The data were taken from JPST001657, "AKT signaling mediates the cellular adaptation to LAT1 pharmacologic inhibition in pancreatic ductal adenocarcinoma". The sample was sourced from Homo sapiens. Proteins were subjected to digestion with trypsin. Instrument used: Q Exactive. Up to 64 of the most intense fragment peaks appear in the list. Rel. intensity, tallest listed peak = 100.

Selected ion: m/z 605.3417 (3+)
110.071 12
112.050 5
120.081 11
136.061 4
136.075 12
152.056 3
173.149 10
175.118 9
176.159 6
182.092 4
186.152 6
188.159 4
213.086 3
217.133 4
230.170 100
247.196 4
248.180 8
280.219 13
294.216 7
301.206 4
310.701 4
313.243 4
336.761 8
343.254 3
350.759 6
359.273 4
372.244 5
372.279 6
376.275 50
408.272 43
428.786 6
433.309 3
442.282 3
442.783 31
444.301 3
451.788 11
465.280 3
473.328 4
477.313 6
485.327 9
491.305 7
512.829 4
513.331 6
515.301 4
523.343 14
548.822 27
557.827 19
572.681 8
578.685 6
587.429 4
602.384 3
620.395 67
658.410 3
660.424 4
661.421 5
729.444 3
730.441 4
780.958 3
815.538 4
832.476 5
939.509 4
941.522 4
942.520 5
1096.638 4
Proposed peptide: [+229.1629]-K[+229.1629]LDS[+79.9663]PDPFK[+229.1629] 0.99
Modifications: a TMT 6/10/11-plex tag on the N-terminus, a TMT 6/10/11-plex tag on K1, phosphorylation on S4 and a TMT 6/10/11-plex tag on K9; Elemental formula: C72[13C]12H136N14[15N]3O24P; Cleavages seen: 7 of 8; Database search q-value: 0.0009; Protein: Epidermal growth factor receptor substrate 15 (EPS15, P42566); Position in protein: 793-801; Termini: one end was not made by the enzyme; Order not fixed by the main ion series: P5-D6
Peak identities: 376.275: y1; 523.343: y2; 620.395: y3; 310.701: y3(2+); 832.476: y5; 587.429: b1; 294.216: b1(2+); 350.759: b2(2+); 815.538: b3; 408.272: b3(2+); 602.384: y3-H2O; 442.783: b4-H3PO4(2+); 491.305: b5-H3PO4(2+); 1096.638: b6-H3PO4; 548.822: b6-H3PO4(2+); 572.681: precursor-H3PO4(3+); 213.086: int(PD); 120.081: imm F; 230.170: tag ion